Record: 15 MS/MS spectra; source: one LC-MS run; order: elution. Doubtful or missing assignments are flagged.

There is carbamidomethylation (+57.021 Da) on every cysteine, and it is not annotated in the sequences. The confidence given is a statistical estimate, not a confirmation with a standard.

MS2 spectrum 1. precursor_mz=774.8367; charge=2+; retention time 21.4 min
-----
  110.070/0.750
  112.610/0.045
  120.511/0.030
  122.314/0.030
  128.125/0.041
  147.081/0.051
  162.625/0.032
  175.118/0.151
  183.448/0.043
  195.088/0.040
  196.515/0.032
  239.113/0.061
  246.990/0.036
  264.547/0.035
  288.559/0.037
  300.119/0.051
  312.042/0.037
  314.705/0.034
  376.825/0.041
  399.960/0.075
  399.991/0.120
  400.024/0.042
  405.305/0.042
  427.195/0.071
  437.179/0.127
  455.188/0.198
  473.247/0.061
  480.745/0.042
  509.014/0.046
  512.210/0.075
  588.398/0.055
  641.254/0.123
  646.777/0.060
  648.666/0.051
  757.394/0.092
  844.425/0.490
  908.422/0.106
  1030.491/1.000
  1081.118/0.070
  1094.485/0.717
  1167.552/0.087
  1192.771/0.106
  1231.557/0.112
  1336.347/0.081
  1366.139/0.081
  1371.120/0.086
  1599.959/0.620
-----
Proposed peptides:
1. (ac)-SSTHGESGNLM(ox)SQR | 90%
Formula: C59H97N21O26S
Theoretical neutral mass: 1547.6634 Da
Protein match: Lysine--tRNA ligase (A0A3Q0KK01)
Order not fixed by the main ion series: S1-T3, S7-Q13
Peak annotations: 175.118 = y1, 908.422 = y8, 1094.485 = y10, 1231.557 = y11, 455.188 = b4, 512.210 = b5, 641.254 = b6, 473.247 = y4-CH4SO, 757.394 = y7-CH4SO, 844.425 = y8-CH4SO, 1030.491 = y10-CH4SO, 1167.552 = y11-CH4SO, 300.119 = b3-H2O, 437.179 = b4-H2O, 427.195 = a4, 110.070 = imm. H

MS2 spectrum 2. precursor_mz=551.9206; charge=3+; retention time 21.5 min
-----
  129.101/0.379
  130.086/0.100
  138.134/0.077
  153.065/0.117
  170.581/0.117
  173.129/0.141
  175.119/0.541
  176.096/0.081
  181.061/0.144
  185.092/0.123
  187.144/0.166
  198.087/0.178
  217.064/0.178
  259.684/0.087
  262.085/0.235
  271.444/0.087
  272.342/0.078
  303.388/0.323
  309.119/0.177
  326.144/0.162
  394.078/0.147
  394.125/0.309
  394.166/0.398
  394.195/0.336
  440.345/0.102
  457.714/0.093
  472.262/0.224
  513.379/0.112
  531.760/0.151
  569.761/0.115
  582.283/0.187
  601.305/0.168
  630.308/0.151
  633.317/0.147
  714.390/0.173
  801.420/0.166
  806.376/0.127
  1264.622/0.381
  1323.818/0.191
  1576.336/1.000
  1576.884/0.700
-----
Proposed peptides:
1. M(ox)NQTTDESLEASRR | 90%
Formula: C63H108N22O28S
Theoretical neutral mass: 1652.7424 Da
Protein match: Synaptosomal-associated protein (G4V9U7)
Order not fixed by the main ion series: M1-N2, Q3-T4, D6-R13
Peak annotations: 175.119 = y1, 531.760 = y9++, 582.283 = y10++, 262.085 = b2, 472.262 = y4-NH3, 601.305 = y5-NH3, 714.390 = y6-NH3, 801.420 = y7-NH3, 198.087 = b2-CH4SO, 326.144 = b3-CH4SO

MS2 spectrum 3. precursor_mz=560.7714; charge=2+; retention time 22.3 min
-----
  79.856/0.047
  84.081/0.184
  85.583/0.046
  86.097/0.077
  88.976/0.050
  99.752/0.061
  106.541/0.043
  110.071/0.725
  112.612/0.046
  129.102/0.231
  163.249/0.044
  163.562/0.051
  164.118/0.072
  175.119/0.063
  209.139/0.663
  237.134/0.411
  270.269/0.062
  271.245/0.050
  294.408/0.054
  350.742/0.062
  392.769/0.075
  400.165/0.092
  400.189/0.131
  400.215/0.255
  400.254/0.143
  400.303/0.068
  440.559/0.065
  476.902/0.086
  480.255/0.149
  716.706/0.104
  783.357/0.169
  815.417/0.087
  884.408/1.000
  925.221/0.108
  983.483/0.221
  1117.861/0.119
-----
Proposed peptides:
1. HVTSTDSAFR | 99%
Formula: C47H73N15O17
Theoretical neutral mass: 1119.5309 Da
Protein match: RING-type domain-containing protein (A0A5K4FFL7)
Order not fixed by the main ion series: S4-D6, S7-F9
Peak annotations: 175.119 = y1, 480.255 = y4, 783.357 = y7, 884.408 = y8, 983.483 = y9, 237.134 = b2, 209.139 = a2, 110.071 = imm. H

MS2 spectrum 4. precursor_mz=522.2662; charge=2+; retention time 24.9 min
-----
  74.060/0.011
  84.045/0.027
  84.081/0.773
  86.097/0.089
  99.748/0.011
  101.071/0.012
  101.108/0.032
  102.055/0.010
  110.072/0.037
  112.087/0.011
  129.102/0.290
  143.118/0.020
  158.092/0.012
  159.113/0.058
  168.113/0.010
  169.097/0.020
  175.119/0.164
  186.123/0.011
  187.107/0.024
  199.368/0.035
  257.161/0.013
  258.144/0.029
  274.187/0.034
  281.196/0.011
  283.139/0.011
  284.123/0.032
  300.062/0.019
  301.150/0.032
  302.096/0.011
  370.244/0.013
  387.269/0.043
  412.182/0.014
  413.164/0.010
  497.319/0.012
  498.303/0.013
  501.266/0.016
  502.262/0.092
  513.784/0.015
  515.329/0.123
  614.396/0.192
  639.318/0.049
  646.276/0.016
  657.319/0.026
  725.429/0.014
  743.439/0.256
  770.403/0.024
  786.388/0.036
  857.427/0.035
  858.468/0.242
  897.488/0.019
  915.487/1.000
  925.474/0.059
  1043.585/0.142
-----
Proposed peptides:
1. SVAFHPTER | 90%
Formula: C46H70N14O14
Theoretical neutral mass: 1042.5196 Da
Protein match: Striatin, putative (A0A3Q0KRZ7)
Order not fixed by the main ion series: S1-V2, F4-H5, T7-E8
Peak annotations: 175.119 = y1, 502.262 = y4, 786.388 = y6, 857.427 = y7, 187.107 = b2, 258.144 = b3, 639.318 = b6, 158.092 = y1-NH3, 169.097 = b2-H2O, 159.113 = a2, 74.060 = imm. T, 84.045 = imm. E-H2O, 102.055 = imm. E, 110.072 = imm. H, 112.087 = imm. R-NH3
Looks chimeric with: KGDEVQIVR (2+), giving 186.123 = b2, 274.187 = y2, 301.150 = b3, 387.269 = y3, 515.329 = y4, 614.396 = y5, 657.319 = b6, 743.439 = y6, 770.403 = b7, 858.468 = y7, 915.487 = y8

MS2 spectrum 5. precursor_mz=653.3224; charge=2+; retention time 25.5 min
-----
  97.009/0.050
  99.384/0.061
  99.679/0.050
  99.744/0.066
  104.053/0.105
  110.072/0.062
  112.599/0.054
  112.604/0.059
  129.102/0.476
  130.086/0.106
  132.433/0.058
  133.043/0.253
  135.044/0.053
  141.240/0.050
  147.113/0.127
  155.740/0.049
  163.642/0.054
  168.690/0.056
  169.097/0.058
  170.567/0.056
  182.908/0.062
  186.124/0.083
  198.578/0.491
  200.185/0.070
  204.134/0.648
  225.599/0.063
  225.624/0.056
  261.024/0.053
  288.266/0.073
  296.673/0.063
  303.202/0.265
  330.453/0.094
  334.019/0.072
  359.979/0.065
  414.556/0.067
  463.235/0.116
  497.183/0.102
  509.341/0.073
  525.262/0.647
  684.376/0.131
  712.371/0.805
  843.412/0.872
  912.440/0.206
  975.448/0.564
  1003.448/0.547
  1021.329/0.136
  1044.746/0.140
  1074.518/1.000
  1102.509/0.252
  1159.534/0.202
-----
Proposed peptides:
1. RVVNNEMCVGK | 99%
Formula: C52H92N18O17S2
Theoretical neutral mass: 1304.6329 Da
Protein match: DUF3421 domain-containing protein (G4V6M3)
Order not fixed by the main ion series: R1-E6
Peak annotations: 147.113 = y1, 204.134 = y2, 303.202 = y3, 463.235 = y4, 712.371 = b6, 843.412 = b7, 1003.448 = b8, 1102.509 = b9, 1159.534 = b10, 129.102 = y1-H2O, 130.086 = y1-NH3, 186.124 = y2-H2O, 684.376 = a6, 975.448 = a8, 1074.518 = a9, 104.053 = imm. M, 133.043 = imm. C(cam)

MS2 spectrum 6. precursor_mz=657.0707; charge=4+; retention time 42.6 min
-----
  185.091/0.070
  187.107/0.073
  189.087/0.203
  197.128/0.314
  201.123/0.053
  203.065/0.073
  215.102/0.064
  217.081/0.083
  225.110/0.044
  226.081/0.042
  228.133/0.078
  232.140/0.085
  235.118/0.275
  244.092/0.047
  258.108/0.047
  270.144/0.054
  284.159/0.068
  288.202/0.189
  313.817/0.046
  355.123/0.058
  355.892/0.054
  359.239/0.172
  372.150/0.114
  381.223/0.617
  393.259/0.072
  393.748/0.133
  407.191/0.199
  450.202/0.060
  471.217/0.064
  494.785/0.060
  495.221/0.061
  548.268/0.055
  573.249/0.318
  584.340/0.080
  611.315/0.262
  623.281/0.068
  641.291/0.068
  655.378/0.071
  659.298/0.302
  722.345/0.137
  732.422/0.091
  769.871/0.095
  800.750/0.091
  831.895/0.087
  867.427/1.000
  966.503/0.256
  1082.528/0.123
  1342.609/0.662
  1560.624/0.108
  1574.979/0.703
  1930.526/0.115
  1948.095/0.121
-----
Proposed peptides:
1. STVDQQIDTVPVSSSDVGAQTEPHK | 90%
Formula: C109H177N31O44
Theoretical neutral mass: 2624.2566 Da
Protein match: RRM domain-containing protein (A0A5K4F3L3)
Order not fixed by the main ion series: S1-T2, V3-Q6, I7-V10, P11-V12, S13-D16, G18-Q20, T21-E22, P23-K25
Peak annotations: 381.223 = y3, 611.315 = y5, 867.427 = y8, 966.503 = y9, 1342.609 = y13, 769.871 = y15++, 189.087 = b2, 659.298 = b6, 722.345 = y6-NH3, 270.144 = b3-H2O, 641.291 = b6-H2O, 187.107 = internal VS, 197.128 = internal VP, 201.123 = internal TV, 203.065 = internal SD, 215.102 = internal VD, 217.081 = internal DT, 228.133 = internal VGA, 235.118 = internal PH, 244.092 = internal DQ, 284.159 = internal PVS, 372.150 = internal DQQ, 471.217 = internal VDQQ, 573.249 = internal PVSSSD

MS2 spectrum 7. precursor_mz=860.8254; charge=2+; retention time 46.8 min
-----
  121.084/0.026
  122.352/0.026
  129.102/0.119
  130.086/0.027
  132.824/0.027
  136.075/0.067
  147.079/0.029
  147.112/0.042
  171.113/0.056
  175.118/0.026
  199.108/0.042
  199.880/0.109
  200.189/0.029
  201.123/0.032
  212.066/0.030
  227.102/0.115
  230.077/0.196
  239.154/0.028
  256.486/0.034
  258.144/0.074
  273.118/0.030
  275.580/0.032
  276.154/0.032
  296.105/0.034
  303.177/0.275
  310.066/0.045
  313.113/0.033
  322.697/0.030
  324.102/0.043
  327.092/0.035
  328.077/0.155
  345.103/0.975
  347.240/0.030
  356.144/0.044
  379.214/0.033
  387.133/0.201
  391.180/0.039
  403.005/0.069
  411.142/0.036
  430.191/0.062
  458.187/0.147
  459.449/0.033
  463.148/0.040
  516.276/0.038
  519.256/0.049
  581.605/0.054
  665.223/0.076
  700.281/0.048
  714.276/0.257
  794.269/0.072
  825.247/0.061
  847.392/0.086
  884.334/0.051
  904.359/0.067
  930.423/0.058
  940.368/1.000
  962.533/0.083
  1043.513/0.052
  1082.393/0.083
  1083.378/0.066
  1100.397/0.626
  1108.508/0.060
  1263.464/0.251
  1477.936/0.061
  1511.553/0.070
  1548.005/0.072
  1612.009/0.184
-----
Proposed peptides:
1. DNDLYCPECYDEK | 99%
Formula: C71H101N17O29S2
Theoretical neutral mass: 1719.6393 Da
Protein match: Putative four and A half lim domains (A0A3Q0KNU4)
Order not fixed by the main ion series: D1-N2, P7-E8, C9-Y10
Peak annotations: 147.112 = y1, 276.154 = y2, 391.180 = y3, 714.276 = y5, 940.368 = y7, 1100.397 = y8, 1263.464 = y9, 230.077 = b2, 345.103 = b3, 458.187 = b4, 129.102 = y1-H2O, 130.086 = y1-NH3, 258.144 = y2-H2O, 1082.393 = y8-H2O, 1083.378 = y8-NH3, 212.066 = b2-H2O, 327.092 = b3-H2O, 328.077 = b3-NH3, 430.191 = a4, 199.108 = internal PE-CO, 227.102 = internal PE, 296.105 = internal YC-CO, 324.102 = internal YC, 387.133 = internal CPE, 665.223 = internal PECYD, 136.075 = imm. Y

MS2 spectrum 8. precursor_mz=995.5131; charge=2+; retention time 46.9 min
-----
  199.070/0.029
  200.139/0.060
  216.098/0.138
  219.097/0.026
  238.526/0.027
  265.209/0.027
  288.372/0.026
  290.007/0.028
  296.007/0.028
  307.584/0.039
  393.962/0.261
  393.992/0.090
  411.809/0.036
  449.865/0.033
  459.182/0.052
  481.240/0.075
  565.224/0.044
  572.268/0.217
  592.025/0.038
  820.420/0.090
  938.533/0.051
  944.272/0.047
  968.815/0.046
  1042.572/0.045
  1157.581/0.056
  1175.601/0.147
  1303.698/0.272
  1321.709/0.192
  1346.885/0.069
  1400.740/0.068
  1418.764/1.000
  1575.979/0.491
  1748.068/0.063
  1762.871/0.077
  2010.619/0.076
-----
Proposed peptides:
1. SQENLPPQSAPELVGQAKP | 90%
Formula: C86H140N24O30
Theoretical neutral mass: 1989.0167 Da
Order not fixed by the main ion series: S1-Q2, E3-N4, P7-A10, P11-P19
Peak annotations: 938.533 = y9, 1321.709 = y13, 1418.764 = y14, 216.098 = b2, 459.182 = b4, 572.268 = b5, 1303.698 = y13-H2O, 1400.740 = y14-H2O, 199.070 = b2-NH3, 200.139 = internal AK, 481.240 = internal PPQSA

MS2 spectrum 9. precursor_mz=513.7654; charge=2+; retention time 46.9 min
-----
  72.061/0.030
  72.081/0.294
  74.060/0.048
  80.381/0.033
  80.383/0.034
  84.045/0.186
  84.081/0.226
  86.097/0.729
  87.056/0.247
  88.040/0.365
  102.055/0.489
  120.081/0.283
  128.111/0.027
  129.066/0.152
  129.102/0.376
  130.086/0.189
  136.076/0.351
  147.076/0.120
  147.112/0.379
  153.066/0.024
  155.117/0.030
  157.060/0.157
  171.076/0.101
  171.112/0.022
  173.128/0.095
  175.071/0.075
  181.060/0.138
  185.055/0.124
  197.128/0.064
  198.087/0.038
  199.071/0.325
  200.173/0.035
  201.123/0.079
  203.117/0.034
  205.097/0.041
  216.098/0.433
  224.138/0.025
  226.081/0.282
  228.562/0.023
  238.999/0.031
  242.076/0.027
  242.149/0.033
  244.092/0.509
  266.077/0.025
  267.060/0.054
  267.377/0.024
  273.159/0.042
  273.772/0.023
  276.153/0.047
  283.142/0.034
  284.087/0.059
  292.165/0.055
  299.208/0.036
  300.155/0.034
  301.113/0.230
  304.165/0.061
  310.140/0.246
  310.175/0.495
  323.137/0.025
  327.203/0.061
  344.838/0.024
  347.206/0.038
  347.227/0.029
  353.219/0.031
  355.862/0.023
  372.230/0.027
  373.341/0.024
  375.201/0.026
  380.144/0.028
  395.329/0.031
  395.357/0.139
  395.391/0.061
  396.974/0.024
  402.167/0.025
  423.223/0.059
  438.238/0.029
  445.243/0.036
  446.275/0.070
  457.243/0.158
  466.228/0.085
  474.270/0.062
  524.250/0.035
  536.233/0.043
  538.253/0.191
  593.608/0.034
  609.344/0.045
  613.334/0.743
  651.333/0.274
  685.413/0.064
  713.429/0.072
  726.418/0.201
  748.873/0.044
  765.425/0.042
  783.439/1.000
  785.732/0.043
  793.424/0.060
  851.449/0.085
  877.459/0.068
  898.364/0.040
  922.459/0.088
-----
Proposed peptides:
1. NEGLVGFYK | 99%
Formula: C48H71N11O14
Theoretical neutral mass: 1025.5182 Da
Protein match: Phosphate carrier protein, mitochondrial (G4V6T6)
Order not fixed by the main ion series: N1-E2, V5-G6
Peak annotations: 147.112 = y1, 310.175 = y2, 457.243 = y3, 613.334 = y5, 726.418 = y6, 783.439 = y7, 244.092 = b2, 301.113 = b3, 129.102 = y1-H2O, 130.086 = y1-NH3, 292.165 = y2-H2O, 226.081 = b2-H2O, 284.087 = b3-NH3, 87.056 = a1, 216.098 = a2, 171.112 = internal GL, 205.097 = internal GF, 300.155 = internal EGL, 304.165 = internal VGF, 327.203 = internal GLVG, 72.081 = imm. V, 84.045 = imm. E-H2O, 84.081 = imm. K-NH3, 86.097 = imm. L/I, 102.055 = imm. E, 120.081 = imm. F, 136.076 = imm. Y

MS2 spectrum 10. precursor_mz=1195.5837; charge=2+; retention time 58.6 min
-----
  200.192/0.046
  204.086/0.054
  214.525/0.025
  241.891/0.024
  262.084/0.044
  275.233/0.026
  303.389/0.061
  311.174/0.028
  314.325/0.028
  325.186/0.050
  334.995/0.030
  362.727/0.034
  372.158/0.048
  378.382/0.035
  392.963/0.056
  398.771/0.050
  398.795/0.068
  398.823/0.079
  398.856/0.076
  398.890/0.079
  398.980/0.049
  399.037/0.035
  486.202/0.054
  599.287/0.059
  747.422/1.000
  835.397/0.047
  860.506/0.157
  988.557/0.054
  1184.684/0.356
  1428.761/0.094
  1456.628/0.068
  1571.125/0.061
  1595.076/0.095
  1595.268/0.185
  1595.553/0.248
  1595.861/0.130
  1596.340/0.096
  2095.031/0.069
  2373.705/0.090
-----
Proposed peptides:
1. EIM(ox)NLDTEDEPVQIPSTTTLK | 90%
Formula: C101H168N24O40S
Theoretical neutral mass: 2389.1570 Da
Order not fixed by the main ion series: E1-E8, D9-E10, P11-V12, P15-K21
Peak annotations: 747.422 = y7, 860.506 = y8, 988.557 = y9, 1184.684 = y11, 1428.761 = y13, 372.158 = b3-H2O, 486.202 = b4-H2O, 599.287 = b5-H2O, 262.084 = internal M(ox)N, 325.186 = internal PVQ

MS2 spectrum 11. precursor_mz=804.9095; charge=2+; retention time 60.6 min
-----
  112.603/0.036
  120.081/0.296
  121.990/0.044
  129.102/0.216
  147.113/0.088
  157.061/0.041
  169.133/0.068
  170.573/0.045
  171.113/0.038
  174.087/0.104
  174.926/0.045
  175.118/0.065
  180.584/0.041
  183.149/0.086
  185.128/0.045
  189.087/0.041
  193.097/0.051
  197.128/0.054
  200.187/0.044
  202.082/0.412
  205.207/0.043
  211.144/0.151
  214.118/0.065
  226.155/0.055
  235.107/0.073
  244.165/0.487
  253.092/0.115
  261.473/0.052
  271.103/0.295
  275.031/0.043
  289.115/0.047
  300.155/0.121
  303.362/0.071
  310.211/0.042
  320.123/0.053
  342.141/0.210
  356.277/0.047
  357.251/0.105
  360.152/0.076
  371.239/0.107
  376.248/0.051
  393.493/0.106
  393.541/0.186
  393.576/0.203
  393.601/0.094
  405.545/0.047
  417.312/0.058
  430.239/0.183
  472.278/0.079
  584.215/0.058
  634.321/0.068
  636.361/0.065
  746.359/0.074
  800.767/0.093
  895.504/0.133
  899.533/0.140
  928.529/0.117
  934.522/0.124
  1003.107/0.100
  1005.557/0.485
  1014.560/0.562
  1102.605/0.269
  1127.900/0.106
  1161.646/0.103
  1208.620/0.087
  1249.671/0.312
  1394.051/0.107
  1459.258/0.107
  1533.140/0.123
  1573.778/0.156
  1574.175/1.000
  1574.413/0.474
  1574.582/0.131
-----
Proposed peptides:
1. NSSAFSSTELLDIPK | 99%
Formula: C70H113N17O26
Theoretical neutral mass: 1607.8043 Da
Protein match: Phosphorylase b kinase regulatory subunit (A0A3Q0KRG1)
Order not fixed by the main ion series: N1-S2, T8-L11
Peak annotations: 147.113 = y1, 244.165 = y2, 357.251 = y3, 472.278 = y4, 928.529 = y8, 1102.605 = y10, 1249.671 = y11, 202.082 = b2, 289.115 = b3, 360.152 = b4, 129.102 = y1-H2O, 226.155 = y2-H2O, 271.103 = b3-H2O, 342.141 = b4-H2O, 174.087 = a2, 120.081 = imm. F

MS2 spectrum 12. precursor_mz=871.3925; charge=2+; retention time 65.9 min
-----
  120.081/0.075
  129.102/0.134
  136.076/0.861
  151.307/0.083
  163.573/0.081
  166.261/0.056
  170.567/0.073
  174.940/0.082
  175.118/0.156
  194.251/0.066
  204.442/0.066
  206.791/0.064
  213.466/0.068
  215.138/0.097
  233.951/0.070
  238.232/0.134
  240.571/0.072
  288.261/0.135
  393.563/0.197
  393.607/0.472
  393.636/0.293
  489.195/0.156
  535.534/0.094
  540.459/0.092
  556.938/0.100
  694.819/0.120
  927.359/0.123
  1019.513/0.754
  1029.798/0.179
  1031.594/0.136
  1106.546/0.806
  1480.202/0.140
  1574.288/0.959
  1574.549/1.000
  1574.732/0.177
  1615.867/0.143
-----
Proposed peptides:
1. (pyro)-QVDYM(ox)SPEETQFLR | 90%
Formula: C76H112N18O27S
Theoretical neutral mass: 1740.7665 Da
Order not fixed by the main ion series: Q1-Y4, P7-L13
Peak annotations: 175.118 = y1, 1019.513 = y8, 1106.546 = y9, 489.195 = b4, 120.081 = imm. F, 136.076 = imm. Y

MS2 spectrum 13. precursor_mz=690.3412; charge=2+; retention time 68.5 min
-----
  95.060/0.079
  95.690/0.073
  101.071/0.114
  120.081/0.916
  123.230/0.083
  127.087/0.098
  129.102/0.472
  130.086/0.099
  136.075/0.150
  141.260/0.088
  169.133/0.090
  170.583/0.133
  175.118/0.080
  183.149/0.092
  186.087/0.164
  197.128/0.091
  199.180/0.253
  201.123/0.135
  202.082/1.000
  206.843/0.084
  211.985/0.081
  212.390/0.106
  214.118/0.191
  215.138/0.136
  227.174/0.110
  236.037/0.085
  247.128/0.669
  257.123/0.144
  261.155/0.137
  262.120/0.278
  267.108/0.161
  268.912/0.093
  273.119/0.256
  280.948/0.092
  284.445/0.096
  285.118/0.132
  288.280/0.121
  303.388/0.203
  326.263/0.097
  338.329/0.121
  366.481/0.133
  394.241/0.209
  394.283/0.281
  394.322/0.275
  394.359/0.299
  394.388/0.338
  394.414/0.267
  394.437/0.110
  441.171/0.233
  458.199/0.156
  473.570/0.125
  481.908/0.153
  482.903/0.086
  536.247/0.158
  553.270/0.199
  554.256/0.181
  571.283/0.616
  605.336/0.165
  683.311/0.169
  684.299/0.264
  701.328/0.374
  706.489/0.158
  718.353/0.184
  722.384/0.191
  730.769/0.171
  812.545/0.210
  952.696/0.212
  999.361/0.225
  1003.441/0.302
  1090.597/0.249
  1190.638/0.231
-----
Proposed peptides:
1. SNAGQLFNSTLID | 99%
Formula: C59H94N16O22
Theoretical neutral mass: 1378.6729 Da
Protein match: Ribulose-phosphate 3-epimerase (G4VE51)
Order not fixed by the main ion series: S1-N2, G4-Q5, N8-L11, I12-D13
Peak annotations: 247.128 = y2, 202.082 = b2, 273.119 = b3, 458.199 = b5, 571.283 = b6, 718.353 = b7, 441.171 = b5-NH3, 553.270 = b6-H2O, 554.256 = b6-NH3, 701.328 = b7-NH3, 1003.441 = b10-NH3, 257.123 = internal AGQ, 101.071 = imm. Q, 120.081 = imm. F

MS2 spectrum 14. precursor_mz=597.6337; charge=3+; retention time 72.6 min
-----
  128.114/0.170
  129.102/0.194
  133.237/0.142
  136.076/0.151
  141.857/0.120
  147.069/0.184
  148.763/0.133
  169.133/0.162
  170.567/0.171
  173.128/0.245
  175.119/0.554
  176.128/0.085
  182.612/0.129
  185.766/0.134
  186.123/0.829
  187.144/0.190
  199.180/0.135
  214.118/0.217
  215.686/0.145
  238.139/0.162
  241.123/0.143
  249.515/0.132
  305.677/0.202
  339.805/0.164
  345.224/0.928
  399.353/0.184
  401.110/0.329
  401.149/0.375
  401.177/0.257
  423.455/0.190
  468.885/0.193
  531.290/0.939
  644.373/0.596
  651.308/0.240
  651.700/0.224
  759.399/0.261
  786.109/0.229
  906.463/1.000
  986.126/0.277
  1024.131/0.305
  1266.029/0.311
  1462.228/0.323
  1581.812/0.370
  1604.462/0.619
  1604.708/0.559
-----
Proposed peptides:
1. NVTVDDLQFDLADGLR | 90%
Formula: C77H123N21O28
Theoretical neutral mass: 1789.8846 Da
Order not fixed by the main ion series: N1-V2, T3-Q8, A12-D13, G14-L15
Peak annotations: 175.119 = y1, 345.224 = y3, 531.290 = y5, 644.373 = y6, 759.399 = y7, 906.463 = y8, 214.118 = b2, 186.123 = a2

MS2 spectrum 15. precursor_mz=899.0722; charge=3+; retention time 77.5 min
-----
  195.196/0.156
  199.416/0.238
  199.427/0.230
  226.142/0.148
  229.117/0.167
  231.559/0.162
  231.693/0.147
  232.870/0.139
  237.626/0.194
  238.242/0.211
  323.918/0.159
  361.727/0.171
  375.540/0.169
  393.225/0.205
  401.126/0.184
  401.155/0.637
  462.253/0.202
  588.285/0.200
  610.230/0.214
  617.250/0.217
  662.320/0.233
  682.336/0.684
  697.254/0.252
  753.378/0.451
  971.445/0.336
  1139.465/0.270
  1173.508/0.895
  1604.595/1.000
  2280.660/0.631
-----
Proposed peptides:
1. ESISYLQSLDAWESDAM(ox)AGYDTVK | 60%
Peak annotations: 462.253 = y4, 682.336 = y6, 753.378 = y7, 971.445 = y9, 1173.508 = y11

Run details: The sample material stems from Schistosoma mansoni. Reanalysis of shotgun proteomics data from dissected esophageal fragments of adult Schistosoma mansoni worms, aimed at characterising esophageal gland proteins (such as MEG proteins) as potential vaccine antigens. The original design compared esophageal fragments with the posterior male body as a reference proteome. Recorded for this sample: material: esophageal fragment of adult worm; time: adult, 45 days after mouse infection. Protease used: trypsin. Data were collected on Q Exactive HF.